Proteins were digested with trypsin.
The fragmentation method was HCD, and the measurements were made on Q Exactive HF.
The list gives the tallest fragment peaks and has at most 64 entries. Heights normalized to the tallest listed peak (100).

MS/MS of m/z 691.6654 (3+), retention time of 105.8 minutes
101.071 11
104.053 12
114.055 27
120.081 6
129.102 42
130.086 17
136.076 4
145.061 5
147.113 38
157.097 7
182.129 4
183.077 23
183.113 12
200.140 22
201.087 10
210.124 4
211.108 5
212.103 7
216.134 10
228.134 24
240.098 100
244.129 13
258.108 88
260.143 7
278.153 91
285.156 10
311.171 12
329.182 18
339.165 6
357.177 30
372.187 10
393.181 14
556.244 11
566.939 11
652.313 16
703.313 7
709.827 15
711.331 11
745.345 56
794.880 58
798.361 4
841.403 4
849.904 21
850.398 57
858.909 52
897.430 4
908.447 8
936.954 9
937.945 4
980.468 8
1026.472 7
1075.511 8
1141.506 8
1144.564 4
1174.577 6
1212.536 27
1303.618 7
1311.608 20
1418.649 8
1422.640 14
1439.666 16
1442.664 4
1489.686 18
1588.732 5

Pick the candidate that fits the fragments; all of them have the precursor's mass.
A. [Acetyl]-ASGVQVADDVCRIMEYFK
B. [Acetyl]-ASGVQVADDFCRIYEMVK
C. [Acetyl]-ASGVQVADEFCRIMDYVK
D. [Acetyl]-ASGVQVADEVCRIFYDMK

The answer is D, [Acetyl]-ASGVQVADEVCRIFYDMK. How many b and y ions match? 17 for A, 17 for B, 18 for C and 22 for D.

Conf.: 99%
Peak annotations:
  147.113 y1
  278.153 y2
  393.181 y3
  556.244 y4
  703.313 y5
  1075.511 y8
  1174.577 y9
  1303.618 y10
  652.313 y10^2
  1418.649 y11
  709.827 y11^2
  1489.686 y12
  745.345 y12^2
  794.880 y13^2
  858.909 y14^2
  908.447 y15^2
  936.954 y16^2
  980.468 y17^2
  114.055 b1
  201.087 b2
  258.108 b3
  357.177 b4
  129.102 y1-H2O
  130.086 y1-NH3
  260.143 y2-H2O
  849.904 y14-H2O^2
  850.398 y14-NH3^2
  183.077 b2-H2O
  240.098 b3-H2O
  339.165 b4-H2O
  329.182 a4
  145.061 int SG
  157.097 int GV
  200.140 int VQ-CO
  228.134 int VQ
  244.129 int SGV
  285.156 int GVQ
  372.187 int SGVQ
  101.071 imm Q
  104.053 imm M
  120.081 imm F
  136.076 imm Y